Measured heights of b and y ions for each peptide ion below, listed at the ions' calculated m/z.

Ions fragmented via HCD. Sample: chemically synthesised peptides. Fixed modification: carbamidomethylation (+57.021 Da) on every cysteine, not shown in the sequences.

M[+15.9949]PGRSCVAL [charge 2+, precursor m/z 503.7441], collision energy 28
```text
- <132.102, 3811> <y1+>
- <203.139, 5396> <y2+>
- <245.095, 522> <b2+>
- <302.207, 221> <y3+>
- <353.144, 5889> <b6++>
- <402.678, 9941> <b7++>
- <430.226, 969> <y8++>
- <438.197, 10000> <b8++>
- <458.218, 341> <b4+>
- <545.250, 214> <b5+>
- <705.281, 3914> <b6+>
- <762.393, 1992> <y7+>
- <804.349, 7183> <b7+>
- <859.445, 2783> <y8+>
- <875.386, 4211> <b8+>
```

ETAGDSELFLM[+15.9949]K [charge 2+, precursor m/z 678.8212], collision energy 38
```text
- <147.113, 2388> <y1+>
- <231.098, 2285> <b2+>
- <294.148, 10000> <y2+>
- <407.232, 6421> <y3+>
- <554.301, 4846> <y4+>
- <667.385, 3096> <y5+>
- <796.427, 673> <y6+>
- <883.459, 1407> <y7+>
- <998.486, 405> <y8+>
- <1055.508, 1373> <y9+>
- <1126.545, 516> <y10+>
```

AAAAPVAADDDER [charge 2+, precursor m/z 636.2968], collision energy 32
```text
- <143.081, 1854> <b2+>
- <175.119, 724> <y1+>
- <214.119, 6099> <b3+>
- <285.156, 1102> <b4+>
- <304.162, 2059> <y2+>
- <382.208, 79> <b5+>
- <419.188, 603> <y3+>
- <481.277, 252> <b6+>
- <494.223, 3066> <y9++>
- <529.741, 265> <y10++>
- <534.215, 671> <y4+>
- <552.314, 78> <b7+>
- <649.242, 604> <y5+>
- <720.279, 1483> <y6+>
- <791.317, 3994> <y7+>
- <890.385, 1281> <y8+>
- <987.438, 10000> <y9+>
- <1058.475, 549> <y10+>
- <1129.512, 350> <y11+>
```

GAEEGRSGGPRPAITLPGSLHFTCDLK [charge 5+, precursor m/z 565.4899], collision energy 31
```text
- <129.066, 4338> <b2+>
- <147.113, 3760> <y1+>
- <258.108, 271> <b3+>
- <260.197, 8828> <y2+>
- <425.545, 1371> <y11+++>
- <460.718, 2771> <y7++>
- <517.274, 304> <b16+++>
- <535.254, 260> <y4+>
- <560.776, 785> <y9++>
- <589.287, 839> <y10++>
- <611.800, 1274> <b13++>
- <636.302, 1786> <y5+>
- <637.814, 10000> <y11++>
- <668.342, 4463> <b14++>
- <694.356, 839> <y12++>
- <718.866, 5225> <b15++>
- <775.408, 1848> <b16++>
- <783.371, 4546> <y6+>
- <920.429, 2405> <y7+>
- <1274.620, 677> <y11+>
```

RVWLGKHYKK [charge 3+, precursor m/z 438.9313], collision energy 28
```text
- <147.113, 2367> <y1+>
- <275.208, 638> <y2+>
- <288.169, 1104> <y4++>
- <439.261, 10000> <b7++>
- <442.256, 1171> <b3+>
- <520.793, 1649> <b8++>
- <575.330, 641> <y4+>
- <584.841, 2489> <b9++>
- <612.362, 1030> <b5+>
- <740.457, 1406> <b6+>
- <760.446, 767> <y6+>
```

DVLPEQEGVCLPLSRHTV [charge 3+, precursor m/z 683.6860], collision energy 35
```text
- <110.071, 276> <imm H>
- <215.103, 6616> <b2+>
- <219.134, 488> <y2+>
- <328.187, 576> <b3+>
- <356.193, 394> <y3+>
- <405.235, 1558> <y7++>
- <512.294, 463> <y4+>
- <541.792, 238> <y9++>
- <591.327, 244> <y10++>
- <599.326, 1401> <y5+>
- <619.837, 447> <y11++>
- <684.359, 562> <y12++>
- <712.410, 955> <y6+>
- <748.388, 898> <y13++>
- <809.463, 10000> <y7+>
- <812.909, 629> <y14++>
- <861.436, 3472> <y15++>
- <917.978, 298> <y16++>
- <922.547, 1343> <y8+>
- <1082.578, 2593> <y9+>
- <1181.646, 417> <y10+>
- <1238.667, 1611> <y11+>
- <1367.710, 553> <y12+>
- <1495.769, 132> <y13+>
```

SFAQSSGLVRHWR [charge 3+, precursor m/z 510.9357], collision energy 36
```text
- <175.119, 1332> <y1+>
- <235.108, 2068> <b2+>
- <306.145, 282> <b3+>
- <327.683, 74> <y4++>
- <361.198, 406> <y2+>
- <377.217, 40> <y5++>
- <433.759, 49> <y6++>
- <462.270, 412> <y7++>
- <498.257, 760> <y3+>
- <505.786, 939> <y8++>
- <549.302, 3945> <y9++>
- <613.331, 3269> <y10++>
- <648.850, 10000> <y11++>
- <654.358, 74> <y4+>
- <722.384, 261> <y12++>
```

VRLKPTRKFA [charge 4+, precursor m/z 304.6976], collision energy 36
```text
- <237.123, 837> <y2+>
- <249.182, 129> <b4++>
- <256.177, 10000> <b2+>
- <284.524, 162> <b7+++>
- <297.708, 211> <b5++>
- <311.687, 346> <y5++>
- <360.214, 1555> <y6++>
- <365.218, 671> <y3+>
- <369.261, 1120> <b3+>
- <426.282, 580> <b7++>
- <497.356, 2056> <b4+>
- <521.319, 1440> <y4+>
- <622.367, 7700> <y5+>
- <719.420, 1707> <y6+>
```